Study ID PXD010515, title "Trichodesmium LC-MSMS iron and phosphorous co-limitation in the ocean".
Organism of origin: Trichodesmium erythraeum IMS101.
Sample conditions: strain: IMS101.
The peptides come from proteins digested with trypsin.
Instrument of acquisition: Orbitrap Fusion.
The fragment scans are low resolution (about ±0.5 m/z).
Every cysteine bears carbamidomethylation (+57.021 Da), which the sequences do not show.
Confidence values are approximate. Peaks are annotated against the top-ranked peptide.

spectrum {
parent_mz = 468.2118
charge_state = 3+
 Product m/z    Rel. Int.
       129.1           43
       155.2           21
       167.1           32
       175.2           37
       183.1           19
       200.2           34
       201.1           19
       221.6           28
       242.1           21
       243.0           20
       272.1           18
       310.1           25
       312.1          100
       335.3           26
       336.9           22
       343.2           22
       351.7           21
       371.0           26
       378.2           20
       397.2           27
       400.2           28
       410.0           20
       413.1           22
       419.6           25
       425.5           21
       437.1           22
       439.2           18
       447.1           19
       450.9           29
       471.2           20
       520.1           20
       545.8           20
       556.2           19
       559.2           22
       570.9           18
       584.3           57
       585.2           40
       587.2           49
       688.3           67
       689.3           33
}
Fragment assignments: y1 +R = 175.2 | y2 +H = 312.1 | y4 +CD = 587.2 | y5 +T = 688.3 | b2-H2O = 242.1 | b4-NH3 = 471.2 | y5 isotope = 689.3
Potential peptides:
1. QMEVNITCDHR: probable
Mods: only the fixed ones
Calculated mass: 1401.6129 Da
Error: +0.5 ppm
Bond coverage: 4 of 10
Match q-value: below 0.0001
From protein: Dihydrolipoamide acetyltransferase component of pyruvate dehydrogenase complex (Tery_1831, Q114I7)
Protein's organism: Trichodesmium erythraeum
Measured neutral mass: 1401.614 Da